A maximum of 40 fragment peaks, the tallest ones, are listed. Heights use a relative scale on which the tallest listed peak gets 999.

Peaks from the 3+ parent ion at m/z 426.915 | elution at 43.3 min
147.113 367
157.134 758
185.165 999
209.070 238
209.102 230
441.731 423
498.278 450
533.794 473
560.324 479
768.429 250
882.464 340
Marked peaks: a2 (185.17), y4 (560.32), y9²⁺ (533.79), y8²⁺ (498.28), y7²⁺ (441.73), y1 (147.11), y7 (882.46), y6 (768.43)
First choice: IVALNAHHYLK (confidence 99%)
Mods: none
Calculated monoisotopic mass: 1277.7244 Da
Cleavages seen: 6 of 10
Neutral mass: 1277.723 Da
Residues whose order the peaks leave open: I1-V2, A6-H7, H8-L10

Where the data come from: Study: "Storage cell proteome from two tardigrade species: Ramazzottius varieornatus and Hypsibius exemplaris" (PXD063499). The study's record names Ramazzottius varieornatus and Hypsibius exemplaris. Experimental condition: material: storage cells; treatment: starved 48 h. Protein cleavage by trypsin. Mass spectrometer: Orbitrap Exploris 480. Fragmentation method: HCD.